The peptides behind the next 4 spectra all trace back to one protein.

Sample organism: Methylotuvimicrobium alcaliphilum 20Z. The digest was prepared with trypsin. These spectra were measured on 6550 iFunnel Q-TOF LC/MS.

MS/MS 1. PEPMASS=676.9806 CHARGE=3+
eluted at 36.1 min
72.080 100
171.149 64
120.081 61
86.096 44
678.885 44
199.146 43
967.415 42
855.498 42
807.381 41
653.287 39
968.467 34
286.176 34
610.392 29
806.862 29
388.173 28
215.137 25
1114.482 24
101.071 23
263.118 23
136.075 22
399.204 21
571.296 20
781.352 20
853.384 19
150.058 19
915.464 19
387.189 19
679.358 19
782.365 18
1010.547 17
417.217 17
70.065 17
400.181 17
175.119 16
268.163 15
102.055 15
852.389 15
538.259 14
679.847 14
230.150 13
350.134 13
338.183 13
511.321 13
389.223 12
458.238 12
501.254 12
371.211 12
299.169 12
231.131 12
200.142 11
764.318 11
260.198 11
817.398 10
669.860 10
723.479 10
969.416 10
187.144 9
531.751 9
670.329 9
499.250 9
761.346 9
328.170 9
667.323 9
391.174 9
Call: VVSMPSTNVFDAQDEAYR (confident)
Fragment ions:
imm P 70.07
imm V 72.08
imm Q 101.07
imm E 102.06
imm F 120.08
imm Y 136.08
a2 171.15
y1 175.12
b2 199.15
b3-H2O 268.16
b3 286.18
y2 338.18
a4 389.22
y6^2 391.17
b4-H2O 399.20
internal PSTN 400.18
b4 417.22
internal PSTNV 499.25
y4 538.26
y5 653.29
y6-NH3 764.32
y6 781.35
y14^2 806.86
y7 852.39
b9 915.46
y8 967.42
y9 1114.48

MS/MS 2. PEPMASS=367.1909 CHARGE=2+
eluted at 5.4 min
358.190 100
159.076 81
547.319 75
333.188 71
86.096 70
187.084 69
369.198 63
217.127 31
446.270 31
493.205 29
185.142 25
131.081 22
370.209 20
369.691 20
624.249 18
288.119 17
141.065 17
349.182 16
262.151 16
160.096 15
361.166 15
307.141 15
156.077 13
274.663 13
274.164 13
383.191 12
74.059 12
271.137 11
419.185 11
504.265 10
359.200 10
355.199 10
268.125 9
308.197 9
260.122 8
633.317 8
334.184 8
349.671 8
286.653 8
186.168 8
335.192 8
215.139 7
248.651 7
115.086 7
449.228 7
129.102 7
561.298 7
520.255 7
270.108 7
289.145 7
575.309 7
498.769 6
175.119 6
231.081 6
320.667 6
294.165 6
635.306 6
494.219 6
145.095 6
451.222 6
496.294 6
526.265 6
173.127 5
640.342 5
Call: GETIASR (probable)
Fragment ions:
imm T 74.06
imm L/I 86.10
a2 159.08
y1 175.12
internal TI 215.14
a3 260.12
y2 262.15
b3-H2O 270.11
y5^2 274.16
b3 288.12
y3 333.19
precursor-H2O^2 358.19
b4-H2O 383.19
y4 446.27
y5 547.32

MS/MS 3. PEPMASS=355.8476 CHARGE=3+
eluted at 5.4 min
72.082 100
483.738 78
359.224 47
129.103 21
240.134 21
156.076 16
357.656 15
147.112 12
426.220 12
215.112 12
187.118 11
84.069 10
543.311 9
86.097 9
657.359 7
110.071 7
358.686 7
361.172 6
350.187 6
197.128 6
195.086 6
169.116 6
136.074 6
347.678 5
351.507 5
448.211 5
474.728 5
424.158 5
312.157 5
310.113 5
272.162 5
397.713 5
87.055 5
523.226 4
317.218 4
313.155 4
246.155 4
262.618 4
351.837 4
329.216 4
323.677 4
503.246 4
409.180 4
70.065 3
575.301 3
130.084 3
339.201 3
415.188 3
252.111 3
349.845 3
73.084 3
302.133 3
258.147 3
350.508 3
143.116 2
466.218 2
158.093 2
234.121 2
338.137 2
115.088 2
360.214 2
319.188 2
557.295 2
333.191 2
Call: VDGHNPEAVK (confident)
Fragment ions:
imm P 70.07
imm V 72.08
imm V+i 73.08
imm N 87.06
imm H 110.07
y1-H2O 129.10
y1 147.11
internal GH 195.09
internal HN 252.11
y5^2 272.16
b6-NH3^2 302.13
internal DGH 310.11
y3 317.22
precursor-H2O^3 349.85
y7^2 397.71
b4 409.18
internal DGHN 424.16
y8^2 426.22
y9-H2O^2 474.73
y9^2 483.74
b5 523.23
y5 543.31
y6 657.36

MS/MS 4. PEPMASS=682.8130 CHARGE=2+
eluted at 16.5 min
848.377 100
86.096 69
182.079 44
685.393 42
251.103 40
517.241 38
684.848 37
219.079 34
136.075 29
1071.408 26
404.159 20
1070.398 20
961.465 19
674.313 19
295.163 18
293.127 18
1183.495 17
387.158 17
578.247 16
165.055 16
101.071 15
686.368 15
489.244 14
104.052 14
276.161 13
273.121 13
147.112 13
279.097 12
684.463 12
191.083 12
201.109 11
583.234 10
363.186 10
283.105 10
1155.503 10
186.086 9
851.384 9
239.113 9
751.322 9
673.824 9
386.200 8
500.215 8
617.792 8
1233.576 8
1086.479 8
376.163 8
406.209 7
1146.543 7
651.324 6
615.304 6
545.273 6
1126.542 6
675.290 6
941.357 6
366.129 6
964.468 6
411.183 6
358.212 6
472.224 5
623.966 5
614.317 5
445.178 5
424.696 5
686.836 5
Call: MSGQLPSDWSEK (probable)
Fragment ions:
imm L/I 86.10
imm Q 101.07
imm M 104.05
y1 147.11
a2 191.08
b2 219.08
internal SGQ 273.12
y2 276.16
y3 363.19
y6^2 376.16
internal SGQL 386.20
b4 404.16
y7^2 424.70
y8-H2O^2 472.22
a5 489.24
b5-NH3 500.22
b5 517.24
y9^2 545.27
y6 751.32
y7 848.38
y8 961.47
y10 1146.54
y11 1233.58

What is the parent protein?
Transketolase (tkt, G4T0K3).

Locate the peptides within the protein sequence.
VDGHNPEAVK (222-231), MSGQLPSDWSEK (335-346), GETIASR (358-364), VVSMPSTNVFDAQDEAYR (587-604).

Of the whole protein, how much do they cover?
The protein has 670 residues and they cover 47 of them (7%).